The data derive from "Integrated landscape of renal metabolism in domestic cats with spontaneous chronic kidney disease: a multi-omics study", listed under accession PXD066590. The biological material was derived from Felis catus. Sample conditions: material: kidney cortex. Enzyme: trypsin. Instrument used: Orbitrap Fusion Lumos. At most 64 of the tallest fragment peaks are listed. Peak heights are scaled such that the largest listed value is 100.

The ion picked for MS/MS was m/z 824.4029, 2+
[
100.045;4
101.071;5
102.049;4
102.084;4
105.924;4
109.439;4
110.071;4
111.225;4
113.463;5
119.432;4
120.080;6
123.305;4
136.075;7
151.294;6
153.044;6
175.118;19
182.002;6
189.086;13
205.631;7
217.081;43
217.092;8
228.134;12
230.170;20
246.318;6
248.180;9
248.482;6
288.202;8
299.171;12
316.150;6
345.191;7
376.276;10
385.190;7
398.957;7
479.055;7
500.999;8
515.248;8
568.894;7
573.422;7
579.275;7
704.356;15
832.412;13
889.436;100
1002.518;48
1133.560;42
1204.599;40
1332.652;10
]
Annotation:
y8: 889.44
y9: 1002.52
b2: 217.08
y10: 1133.56
y11: 1204.60
y1: 175.12
y6: 704.36
y7: 832.41
a2: 189.09
internal-VQA: 299.17
internal-VQ: 228.13
y12: 1332.65
y2: 288.20
b5: 515.25
b3: 316.15
Imm-Q: 101.07
Peptide call: SEVQAMLGQSAEELR
ID confidence: 99%
Formula: C67H114N20O26S
Calculated mass: 1646.7934 Da
Mass error: -1.3 ppm
Intensity explained: 67%
Taxon: Felis catus